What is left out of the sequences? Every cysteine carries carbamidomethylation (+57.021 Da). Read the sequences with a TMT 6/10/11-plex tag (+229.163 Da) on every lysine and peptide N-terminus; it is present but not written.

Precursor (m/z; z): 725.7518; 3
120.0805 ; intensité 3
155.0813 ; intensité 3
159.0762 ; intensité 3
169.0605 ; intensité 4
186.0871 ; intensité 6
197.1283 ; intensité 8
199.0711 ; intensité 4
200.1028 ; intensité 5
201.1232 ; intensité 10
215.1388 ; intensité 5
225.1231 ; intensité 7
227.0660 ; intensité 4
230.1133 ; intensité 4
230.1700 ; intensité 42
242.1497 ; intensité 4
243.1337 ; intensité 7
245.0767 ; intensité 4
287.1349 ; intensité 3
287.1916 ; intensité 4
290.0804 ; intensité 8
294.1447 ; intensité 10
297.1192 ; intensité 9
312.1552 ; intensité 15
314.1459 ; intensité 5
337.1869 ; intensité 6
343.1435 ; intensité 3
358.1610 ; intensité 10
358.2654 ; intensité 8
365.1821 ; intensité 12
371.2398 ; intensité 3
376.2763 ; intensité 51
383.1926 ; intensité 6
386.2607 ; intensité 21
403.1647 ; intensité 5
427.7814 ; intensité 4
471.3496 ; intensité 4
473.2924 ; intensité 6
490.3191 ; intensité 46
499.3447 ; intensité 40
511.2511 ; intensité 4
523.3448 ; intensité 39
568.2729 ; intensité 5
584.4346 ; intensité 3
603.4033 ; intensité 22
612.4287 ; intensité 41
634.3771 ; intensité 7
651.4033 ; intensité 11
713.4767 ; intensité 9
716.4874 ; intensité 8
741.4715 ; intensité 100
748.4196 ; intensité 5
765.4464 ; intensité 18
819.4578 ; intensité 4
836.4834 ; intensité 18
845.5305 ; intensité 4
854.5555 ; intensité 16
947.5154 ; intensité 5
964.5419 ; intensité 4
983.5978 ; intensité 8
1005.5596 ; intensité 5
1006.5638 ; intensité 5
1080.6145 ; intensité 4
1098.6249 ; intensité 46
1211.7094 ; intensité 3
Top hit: GVLLEIEDLQANQFK [0.99]
Monoisotopic mass: 2174.2353 Da; Error: -0.8 ppm; Source protein: IQ motif containing GTPase activating protein 1 (Iqgap1, A0A8I6AJK7); Location: 1691-1705; Species: Rattus norvegicus; Precursor neutral mass: 2174.234 Da; Order not fixed by the main ion series: none
Peak identities: 376.28 is y1, 523.34 is y2, 651.40 is y3, 765.45 is y4, 836.48 is y5, 964.54 is y6, 287.19 is b1, 386.26 is b2, 499.34 is b3, 612.43 is b4, 741.47 is b5, 854.56 is b6, 983.60 is b7, 1098.62 is b8, 1211.71 is b9, 634.38 is y3-NH3, 748.42 is y4-NH3, 819.46 is y5-NH3, 947.52 is y6-NH3, 1080.61 is b8-H2O, 358.27 is a2, 471.35 is a3, 584.43 is a4, 713.48 is a5, 186.09 is internal-AN, 200.10 is internal-QA, 215.14 is internal-LE-CO, 225.12 is internal-LE-H2O, 227.07 is internal-ED-H2O, 242.15 is internal-LQ, 243.13 is internal-LE, 245.08 is internal-ED, 314.15 is internal-QAN, 358.16 is internal-IED, 120.08 is imm(F), 230.17 is intact tag

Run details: The sample originates from Rattus norvegicus. Conditions of this sample: material: whole brain. Digestion: trypsin. Instrument: Orbitrap Fusion (fragmentation by HCD).